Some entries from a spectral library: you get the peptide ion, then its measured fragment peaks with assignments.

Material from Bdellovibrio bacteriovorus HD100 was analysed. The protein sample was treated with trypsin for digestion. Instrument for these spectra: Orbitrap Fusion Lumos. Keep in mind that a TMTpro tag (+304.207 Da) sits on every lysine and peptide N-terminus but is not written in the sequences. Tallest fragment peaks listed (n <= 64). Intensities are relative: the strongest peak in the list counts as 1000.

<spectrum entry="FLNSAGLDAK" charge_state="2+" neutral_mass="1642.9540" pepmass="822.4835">
<mzs>1592.806 1488.841 1486.832 1483.826 1482.825 1465.809 1414.792 1339.755 1329.707 1323.695 1193.647 1192.683 1122.611 1115.084 1112.587 1105.584 1079.600 1007.585 996.564 994.557 979.585 965.560 961.477 894.498 878.525 837.480 819.465 813.973 813.477 809.481 807.488 796.103 795.770 795.435 767.428 766.441 750.470 748.428 738.445 735.424 679.409 651.414 647.355 637.382 631.413 565.366 562.309 551.351 549.301 548.376 537.370 522.356 452.283 451.319 424.288 388.286 362.220 323.225 305.214 274.689 233.181 232.176 230.170 226.822</mzs>
<intensities>33 406 747 1000 634 132 111 131 37 55 198 239 610 89 50 80 250 229 47 46 67 340 35 224 199 308 78 233 125 116 414 68 164 60 160 293 123 34 69 32 355 50 46 347 49 379 39 44 46 49 71 769 720 411 229 62 34 102 230 34 104 58 250 536</intensities>
<ion>"" "" "" "" "" "" "" "" "" "" "b9" "y9" "b8" "" "" "b8-NH3" "y8" "b7" "" "" "a7" "y7" "" "b6" "y6" "b5" "b5-H2O" "precursor-NH3²⁺" "precursor-H2O²⁺" "a5" "y5" "" "" "" "" "b4" "y4" "b4-H2O" "a4" "" "b3" "a3" "" "y3" "" "b2" "" "" "" "" "a2" "y2" "b1" "y1" "a1" "" "" "" "tag ion" "" "" "" "" ""</ion>
</spectrum>
Assignment confidence: very high

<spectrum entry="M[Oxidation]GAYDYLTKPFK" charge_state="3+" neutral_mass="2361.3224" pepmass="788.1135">
<mzs>1988.097 1978.062 1976.065 1619.972 1504.924 1443.762 1344.795 1341.874 1235.594 1228.788 1171.596 1134.548 1127.746 1104.582 1104.111 1101.599 1101.099 1072.106 1070.543 1069.599 1069.100 1034.080 1021.459 967.610 966.608 957.458 956.043 924.507 903.454 892.017 858.399 834.451 820.454 802.451 794.400 766.780 766.446 752.970 695.440 694.437 679.372 671.443 641.901 618.885 614.896 598.385 580.307 564.373 541.828 540.323 535.306 516.309 452.249 451.319 388.289 388.251 376.286 305.214 276.216 233.180 232.177 230.170 226.827 226.811</mzs>
<intensities>69 121 82 37 49 102 61 37 51 83 74 68 81 97 108 284 91 171 130 649 327 65 81 65 33 108 98 38 37 48 152 95 46 244 217 1000 76 176 973 51 58 70 40 37 115 56 64 117 44 36 65 57 84 268 100 66 49 192 41 108 60 78 320 85</intensities>
<ion>"" "" "" "y8" "y7" "" "" "y6" "b8" "y5" "b8-CH4SO" "b7" "y4" "" "" "" "" "" "b7-CH4SO" "" "" "" "b6" "" "" "b6-CH4SO" "y11²⁺" "" "" "y9²⁺" "b5" "b9²⁺" "" "" "b5-CH4SO" "precursor-CH4SO³⁺" "" "y7²⁺" "y3" "" "b4-CH4SO" "y6²⁺" "" "" "y5²⁺" "y2" "b3" "y4²⁺" "" "" "" "b3-CH4SO" "b1" "y1" "" "" "" "tag ion" "" "" "" "" "" ""</ion>
</spectrum>
Assignment confidence: very high

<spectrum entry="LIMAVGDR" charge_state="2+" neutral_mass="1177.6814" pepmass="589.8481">
<mzs>1023.569 1021.560 1018.551 1017.550 1006.545 1004.566 1000.527 999.536 958.515 949.522 946.515 931.499 928.491 889.549 874.480 849.457 847.448 844.440 843.439 832.525 761.397 744.366 733.459 705.466 677.411 672.390 662.422 648.313 631.285 580.843 568.835 533.326 531.381 517.271 503.387 500.246 451.319 446.234 429.209 420.241 418.298 415.236 390.303 388.289 387.242 348.271 347.167 336.198 330.140 316.168 312.130 305.214 290.145 273.119 255.109 245.131 232.177 230.170 230.113 226.821 175.119</mzs>
<intensities>1000 692 819 634 100 103 79 18 11 97 55 20 10 24 55 23 11 27 13 77 139 14 241 11 20 14 204 88 27 43 24 26 172 47 18 22 17 40 45 26 212 16 65 11 10 13 36 20 93 43 15 59 12 26 15 11 16 54 10 146 331</intensities>
<ion>"" "" "" "" "" "b7" "" "" "" "" "" "" "" "b6" "" "" "" "" "" "b5" "y7" "y7-NH3" "b4" "a4" "" "" "b3" "y6" "y6-NH3" "precursor-H2O²⁺" "" "" "b2" "y5" "a2" "y5-NH3" "" "y4" "y4-NH3" "" "b1" "internal-IMAV" "a1" "" "" "" "y3" "" "y3-NH3" "internal-IMA" "" "tag ion" "y2" "y2-NH3" "" "" "" "" "" "" "y1"</ion>
</spectrum>
Assignment confidence: very high

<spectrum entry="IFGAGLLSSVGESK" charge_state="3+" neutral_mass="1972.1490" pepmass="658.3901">
<mzs>1662.907 1659.893 1569.856 1161.595 1159.588 1157.582 1155.582 1132.662 1114.654 1063.641 997.551 994.494 976.612 910.013 909.513 908.003 907.507 881.467 863.529 862.528 835.534 825.962 823.484 785.436 768.385 750.445 749.441 724.415 706.401 693.424 667.394 665.429 640.374 622.868 622.388 574.386 565.365 557.830 549.336 538.351 532.325 529.344 523.322 488.808 475.320 451.319 436.253 432.269 418.297 404.280 390.301 388.287 375.726 347.216 323.224 305.213 270.145 256.128 252.134 232.175 230.170 226.826 226.810 201.123</mzs>
<intensities>21 13 15 105 65 22 39 66 37 21 46 23 82 63 45 40 29 17 667 19 91 19 81 14 19 1000 30 722 57 130 142 32 32 37 130 16 70 21 24 370 39 17 23 24 19 255 26 142 135 17 40 36 171 87 114 68 28 22 32 15 68 140 29 28</intensities>
<ion>"" "" "" "" "" "" "" "b9-H2O" "" "b8" "y7" "" "b7" "" "" "" "" "" "b6" "" "a6" "" "y5" "" "" "b5" "" "y4" "y4-H2O" "b4" "y3" "a4" "" "" "b3" "" "b2" "" "" "y2" "" "" "" "" "" "y1" "" "" "b1" "" "a1" "" "" "" "" "tag ion" "" "" "" "" "" "" "" "internal-LS"</ion>
</spectrum>
Assignment confidence: very high